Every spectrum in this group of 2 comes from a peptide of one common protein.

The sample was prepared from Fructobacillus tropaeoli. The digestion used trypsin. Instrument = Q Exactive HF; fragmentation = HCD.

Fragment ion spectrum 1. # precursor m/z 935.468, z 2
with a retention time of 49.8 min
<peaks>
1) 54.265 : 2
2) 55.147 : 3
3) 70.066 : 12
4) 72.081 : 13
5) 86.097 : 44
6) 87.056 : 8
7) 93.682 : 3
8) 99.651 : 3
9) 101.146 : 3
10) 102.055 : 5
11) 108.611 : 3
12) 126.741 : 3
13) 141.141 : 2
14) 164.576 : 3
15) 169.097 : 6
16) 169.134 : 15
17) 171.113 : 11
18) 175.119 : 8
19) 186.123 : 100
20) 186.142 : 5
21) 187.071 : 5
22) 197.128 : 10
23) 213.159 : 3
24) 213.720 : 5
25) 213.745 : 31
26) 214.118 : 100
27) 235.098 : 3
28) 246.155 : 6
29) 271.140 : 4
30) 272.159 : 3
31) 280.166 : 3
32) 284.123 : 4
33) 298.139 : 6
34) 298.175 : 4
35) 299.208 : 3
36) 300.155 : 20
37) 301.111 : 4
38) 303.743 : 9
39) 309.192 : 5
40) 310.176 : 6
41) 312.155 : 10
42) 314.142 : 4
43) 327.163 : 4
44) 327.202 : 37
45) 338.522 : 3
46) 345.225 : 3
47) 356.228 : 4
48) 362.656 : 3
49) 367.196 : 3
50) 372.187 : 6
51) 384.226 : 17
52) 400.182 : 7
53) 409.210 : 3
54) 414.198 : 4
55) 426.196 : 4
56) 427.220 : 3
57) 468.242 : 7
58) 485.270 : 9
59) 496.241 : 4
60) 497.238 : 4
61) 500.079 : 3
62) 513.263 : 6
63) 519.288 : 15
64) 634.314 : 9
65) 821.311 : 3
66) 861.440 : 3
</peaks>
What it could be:
  NVLGEPVDNAGAVDSSVAR, very strong, 99%
Peak annotations: 175.119 [y1] | 246.155 [y2] | 345.225 [y3] | 519.288 [y5] | 634.314 [y6] | 861.440 [y9] | 214.118 [b2] | 327.202 [b3] | 384.226 [b4] | 513.263 [b5] | 309.192 [b3-H2O] | 310.176 [b3-NH3] | 367.196 [b4-NH3] | 496.241 [b5-NH3] | 87.056 [a1] | 186.123 [a2] | 299.208 [a3] | 356.228 [a4] | 485.270 [a5] | 169.134 [internal PV-CO] | 171.113 [internal LG] | 187.071 [internal GE] | 197.128 [internal PV] | 213.159 [internal VL] | 284.123 [internal GEP] | 300.155 [internal LGE] | 312.155 [internal PVD] | 400.182 [internal VDNA] | 426.196 [internal PVDN] | 497.238 [internal PVDNA] | 70.066 [imm. P] | 72.081 [imm. V] | 86.097 [imm. L/I] | 102.055 [imm. E]

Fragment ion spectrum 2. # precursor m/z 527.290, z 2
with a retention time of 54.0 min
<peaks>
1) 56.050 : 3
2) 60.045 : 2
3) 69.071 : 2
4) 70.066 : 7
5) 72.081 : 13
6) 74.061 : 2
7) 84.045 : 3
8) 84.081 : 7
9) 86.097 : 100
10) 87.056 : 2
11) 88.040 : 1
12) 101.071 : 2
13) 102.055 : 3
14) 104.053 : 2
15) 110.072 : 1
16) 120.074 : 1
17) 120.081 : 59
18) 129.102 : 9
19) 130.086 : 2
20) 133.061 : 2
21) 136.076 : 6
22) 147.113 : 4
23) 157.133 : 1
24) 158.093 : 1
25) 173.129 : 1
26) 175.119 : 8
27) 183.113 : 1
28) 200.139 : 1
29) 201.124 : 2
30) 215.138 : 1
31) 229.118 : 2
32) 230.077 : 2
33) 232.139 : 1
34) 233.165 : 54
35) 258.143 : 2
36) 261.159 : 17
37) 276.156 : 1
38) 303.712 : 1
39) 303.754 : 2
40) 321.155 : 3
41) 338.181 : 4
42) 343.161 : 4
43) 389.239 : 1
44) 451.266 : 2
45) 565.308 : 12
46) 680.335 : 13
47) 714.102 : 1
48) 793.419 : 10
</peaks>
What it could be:
  LFIDNIYR, very strong, 99%
Peak annotations: 175.119 [y1] | 338.181 [y2] | 451.266 [y3] | 565.308 [y4] | 680.335 [y5] | 793.419 [y6] | 261.159 [b2] | 158.093 [y1-NH3] | 321.155 [y2-NH3] | 233.165 [a2] | 201.124 [internal ID-CO] | 229.118 [internal ID] | 230.077 [internal DN] | 343.161 [internal IDN] | 86.097 [imm. L/I] | 87.056 [imm. N] | 88.040 [imm. D] | 120.081 [imm. F] | 136.076 [imm. Y]

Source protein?
ATP synthase subunit beta (atpD, A0A3F3H0Q5).

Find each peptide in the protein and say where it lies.
NVLGEPVDNAGAVDSSVAR (92-110), LFIDNIYR (244-251).

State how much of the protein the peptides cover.
Coverage 6% (27/466 residues).